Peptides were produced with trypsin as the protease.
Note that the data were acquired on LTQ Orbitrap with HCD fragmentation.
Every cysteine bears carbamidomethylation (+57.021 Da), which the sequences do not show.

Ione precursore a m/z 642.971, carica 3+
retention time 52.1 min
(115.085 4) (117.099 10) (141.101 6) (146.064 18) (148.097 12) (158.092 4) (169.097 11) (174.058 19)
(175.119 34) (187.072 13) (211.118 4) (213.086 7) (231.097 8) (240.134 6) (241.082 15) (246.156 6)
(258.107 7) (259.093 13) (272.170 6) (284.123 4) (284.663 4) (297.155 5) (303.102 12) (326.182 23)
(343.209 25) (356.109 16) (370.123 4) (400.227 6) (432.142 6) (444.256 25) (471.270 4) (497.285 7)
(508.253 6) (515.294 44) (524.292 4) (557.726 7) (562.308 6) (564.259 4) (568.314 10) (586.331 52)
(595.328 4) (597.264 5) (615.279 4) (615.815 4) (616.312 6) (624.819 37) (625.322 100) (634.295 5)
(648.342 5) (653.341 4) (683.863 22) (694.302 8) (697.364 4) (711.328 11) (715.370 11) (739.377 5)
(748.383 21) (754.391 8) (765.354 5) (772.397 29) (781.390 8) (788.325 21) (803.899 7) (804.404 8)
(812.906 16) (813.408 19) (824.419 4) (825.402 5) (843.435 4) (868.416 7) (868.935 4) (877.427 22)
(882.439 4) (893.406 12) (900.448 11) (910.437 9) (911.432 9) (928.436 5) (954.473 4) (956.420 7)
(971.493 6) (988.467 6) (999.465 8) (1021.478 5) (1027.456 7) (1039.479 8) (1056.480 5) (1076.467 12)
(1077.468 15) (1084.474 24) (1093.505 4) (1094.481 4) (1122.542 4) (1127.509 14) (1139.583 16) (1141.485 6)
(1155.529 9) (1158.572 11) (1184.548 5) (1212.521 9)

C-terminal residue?
Arginine, written R.

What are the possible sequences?
  [Acetyl]-MEEEARPAAGAGEAATPAR (high)

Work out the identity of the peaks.
586.33,y(6)
515.29,y(5)
175.12,y(1)
772.40,y(8)
444.26,y(4)
343.21,y(3)
1084.47,b(10)
326.18,y(3)-NH3
877.43,y(18)++
683.86,y(15)++
788.33,b(6)
748.38,y(16)++
813.41,y(17)++ M+1
174.06,b(1)
146.06,a(1)
1139.58,y(13)
812.91,y(17)++
241.08,int(EE-H2O)
187.07,int(GE)
259.09,int(EE)
303.10,b(2)
169.10,int(PA)
715.37,y(7)
900.45,y(10)
568.31,y(6)-H2O
1212.52,b(12)
804.40,y(17)-H2O++ M+1
754.39,y(8)-H2O
231.10,int(EE-CO)
1027.46,b(9)
803.90,y(17)-H2O++
956.42,b(8)
868.42,y(18)-H2O++
258.11,int(AGE)
497.29,y(5)-H2O
141.10,int(PA-CO)
240.13,int(PAA)
432.14,b(3)
971.49,y(11)
246.16,y(2)
297.16,int(PAAG)
648.34,y(14)++
1056.48,a(10)
739.38,y(16)-H2O++
882.44,y(10)-H2O
1122.54,y(13)-NH3
158.09,y(1)-NH3
843.44,y(9)
284.66,y(6)-H2O++
954.47,y(11)-NH3
697.36,y(7)-H2O

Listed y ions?
y1, y2, y3, y4, y5, y6, y7, y8, y9, y10, y11, y13, y14, y15, y16, y17 and y18.

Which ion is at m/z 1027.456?
The peak at m/z 1027.456 comes from b(9), that is, the first 9 residues (MEEEARPAA), charge 1+.